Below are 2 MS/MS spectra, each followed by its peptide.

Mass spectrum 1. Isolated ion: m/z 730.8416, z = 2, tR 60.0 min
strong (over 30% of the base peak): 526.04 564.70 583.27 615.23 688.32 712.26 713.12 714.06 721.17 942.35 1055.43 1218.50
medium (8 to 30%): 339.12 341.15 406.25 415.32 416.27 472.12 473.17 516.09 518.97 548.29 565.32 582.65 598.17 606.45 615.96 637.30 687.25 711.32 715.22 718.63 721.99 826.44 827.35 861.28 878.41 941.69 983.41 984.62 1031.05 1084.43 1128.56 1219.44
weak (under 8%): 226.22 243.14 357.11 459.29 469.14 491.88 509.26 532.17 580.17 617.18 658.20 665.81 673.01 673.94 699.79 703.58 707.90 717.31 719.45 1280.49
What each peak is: 341.15 is y2 +C[Carbamidomethyl]R[Label:13C(6)], 469.14 is y3 +Q, 583.27 is y4 +N, 714.06 is y5 +M, 827.35 is y6 +L, 942.35 is y7 +D, 1055.43 is y8 +I, 1218.50 is y9 +Y, 243.14 is b2 +NQ, 406.25 is b3 +Y, 518.97 is b4 +I, 878.41 is b7 +DLM, 1280.49 is b10 +NQC[Carbamidomethyl], 565.32 is y4-H2O, 861.28 is b7-NH3, 715.22 is y5 iso1, 1219.44 is y9 iso1
Candidate peptides:
* NQYIDLMNQC[Carbamidomethyl]R[Label:13C(6)] - high, 99%
Explained intensity: 33%
From protein: Protein FAM91A1 (Fam91a1, Q3UVG3)

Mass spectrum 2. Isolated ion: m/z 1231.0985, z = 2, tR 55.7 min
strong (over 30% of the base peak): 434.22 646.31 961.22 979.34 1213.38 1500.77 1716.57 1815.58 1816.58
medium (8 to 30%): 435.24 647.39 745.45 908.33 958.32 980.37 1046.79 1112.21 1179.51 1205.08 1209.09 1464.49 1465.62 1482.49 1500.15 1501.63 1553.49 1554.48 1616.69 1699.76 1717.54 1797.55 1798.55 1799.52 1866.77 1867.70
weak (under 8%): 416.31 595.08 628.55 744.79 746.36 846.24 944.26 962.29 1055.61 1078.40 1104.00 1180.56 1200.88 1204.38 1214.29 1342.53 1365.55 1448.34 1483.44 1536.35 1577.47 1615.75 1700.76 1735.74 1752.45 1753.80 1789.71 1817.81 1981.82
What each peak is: 434.22 is y4, 646.31 is y6 +PD, 745.45 is y7 +V, 908.33 is y8 +Y, 979.34 is y9 +A, 1078.40 is y10 +V, 1179.51 is y11 +T, 1342.53 is y12 +Y, 1500.77 is y14 +GT, 1615.75 is y15 +D, 1866.77 is y17 +NH, 1981.82 is y18 +D, 595.08 is b5, 846.24 is b7 +NH, 961.22 is b8 +D, 1482.49 is b13, 1553.49 is b14 +A, 1716.57 is b15 +Y, 1815.58 is b16 +V, 1735.74 is y16-NH3, 944.26 is b8-NH3, 1365.55 is b12-H2O, 1464.49 is b13-H2O, 1797.55 is b16-H2O, 1798.55 is b16-NH3, 1112.21 is y20++ or b20++, 435.24 is y4 iso1, 647.39 is y6 iso1, 746.36 is y7 iso1, 980.37 is y9 iso1, 1465.62 is b13-H2O iso1, 1483.44 is b13 iso1, 1501.63 is y14 iso1, 1554.48 is b14 iso1, 1717.54 is b15 iso1, 1799.52 is b16-NH3 iso1, 1816.58 is b16 iso1, 1867.70 is y17 iso1
Candidate peptides:
* THIQDNHDGTYTVAYVPDVPGR[Label:13C(6)] - high, 99%
Explained intensity: 81%
From protein: Filamin-A (Flna, Q8BTM8)

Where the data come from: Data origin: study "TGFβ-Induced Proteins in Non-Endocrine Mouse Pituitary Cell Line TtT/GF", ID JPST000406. This one is from Mus musculus. Experimental condition: strain: TtT/GF; material: cultured cells; silac mix: vehicle (light) and SB431542 TGFβ receptor I inhibitor (heavy); fraction: fraction 7. The proteins were cleaved with trypsin. Data were collected on LTQ Orbitrap. Fragment m/z values are accurate only to about 0.5.